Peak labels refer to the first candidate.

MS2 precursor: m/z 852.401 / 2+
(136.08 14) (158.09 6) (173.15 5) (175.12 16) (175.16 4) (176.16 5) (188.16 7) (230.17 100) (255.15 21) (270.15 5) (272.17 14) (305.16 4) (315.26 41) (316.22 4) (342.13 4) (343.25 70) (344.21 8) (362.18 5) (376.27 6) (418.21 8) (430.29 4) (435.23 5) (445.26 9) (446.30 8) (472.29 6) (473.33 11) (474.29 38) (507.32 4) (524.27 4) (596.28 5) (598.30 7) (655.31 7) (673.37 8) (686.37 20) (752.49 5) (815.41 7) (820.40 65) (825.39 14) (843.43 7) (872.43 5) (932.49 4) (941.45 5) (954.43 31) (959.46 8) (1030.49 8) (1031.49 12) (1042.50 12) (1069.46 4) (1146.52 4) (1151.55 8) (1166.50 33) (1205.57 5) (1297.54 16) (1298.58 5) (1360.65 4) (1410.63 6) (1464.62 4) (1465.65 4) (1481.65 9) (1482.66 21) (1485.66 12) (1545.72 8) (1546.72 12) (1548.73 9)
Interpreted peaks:
y1 +R 175.12
y2 +P 272.17
y3 +Y 435.23
y4 +Y 598.30
b1 +[+229.1629]-L 343.25
b2 +M 474.29
b4 +PD 686.37
b5 +E 815.41
b6 +G 872.43
b7 +S 959.46
y1-NH3 158.09
y2-NH3 255.15
y3-NH3 418.21
y7-CH4SO 825.39
y8-CH4SO 954.43
y9-CH4SO 1069.46
y10-CH4SO 1166.50
y11-CH4SO 1297.54
b7-H2O 941.45
b8-CH4SO 1042.50
b9-CH4SO 1205.57
a1 315.26
a2 446.30
precursor-CH4SO++ 820.40
internal-PDE 342.13
imm. Y 136.08
tag ion 230.17
Rank 1: [+229.1629]-LMPDEGSM[+15.9949]YYPR
Match probability: 99%
Lower-ranked matches: -
Elemental formula: C72[13C]4H115N16[15N]O23S2
Calculated mass: 1702.7898 Da
Explained intensity: 69%
Bonds covered: 10 of 11
From protein: Ganglioside-induced differentiation-associated protein 1 (Gdap1, O88741)
Protein positions: 109-120
Species: Mus musculus
Order not shown by the fragments: P3-D4

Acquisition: Organisms in this study: Homo sapiens and Mus musculus. Recorded for this sample: method: TMT isobaric labelling, high pH reversed-phase fractionation, nanoLC-MS/MS DDA; fraction: fraction 10. Proteins were proteolysed with trypsin. For these spectra the fragmentation method was HCD.